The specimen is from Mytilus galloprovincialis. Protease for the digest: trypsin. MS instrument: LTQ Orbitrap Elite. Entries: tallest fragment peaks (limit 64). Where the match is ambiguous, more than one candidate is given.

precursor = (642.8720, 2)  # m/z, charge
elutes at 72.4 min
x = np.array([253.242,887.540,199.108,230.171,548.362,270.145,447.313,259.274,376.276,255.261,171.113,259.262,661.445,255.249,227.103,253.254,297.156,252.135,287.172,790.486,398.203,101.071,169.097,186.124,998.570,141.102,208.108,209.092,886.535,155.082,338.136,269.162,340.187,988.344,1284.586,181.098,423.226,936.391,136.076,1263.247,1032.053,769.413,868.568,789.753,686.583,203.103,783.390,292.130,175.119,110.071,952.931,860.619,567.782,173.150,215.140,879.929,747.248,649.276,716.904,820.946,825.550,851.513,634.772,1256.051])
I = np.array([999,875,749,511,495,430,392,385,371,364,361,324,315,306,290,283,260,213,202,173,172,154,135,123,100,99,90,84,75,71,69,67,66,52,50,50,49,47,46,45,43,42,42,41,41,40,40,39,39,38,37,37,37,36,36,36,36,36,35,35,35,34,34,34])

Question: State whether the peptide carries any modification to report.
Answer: Yes, report a TMT 6/10/11-plex tag on K10.

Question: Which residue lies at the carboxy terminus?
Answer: Lysine, i.e. K.

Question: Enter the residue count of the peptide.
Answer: Number of residues: 10.

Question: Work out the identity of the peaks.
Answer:
376.276	y1
447.313	y2
548.362	y3
661.445	y4
790.486	y5
887.540	y6
199.108	b2
270.145	b3
398.203	b4
998.570	y7-NH3
181.098	b2-H2O
252.135	b3-H2O
171.113	a2
141.102	internal-PA-CO
169.097	internal-PA
209.092	internal-PE-H2O
215.140	internal-LT
227.103	internal-PE
297.156	internal-PAQ
340.187	internal-PEL
101.071	Imm-Q
230.171	tag ion

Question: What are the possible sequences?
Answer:
#1 TPAQPELTAK[TMT6plex] - 99%

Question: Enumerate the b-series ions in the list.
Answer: b2, b3 and b4.

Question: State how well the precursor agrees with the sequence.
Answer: Theoretical m/z = 642.8717, thus error = +0.5 ppm.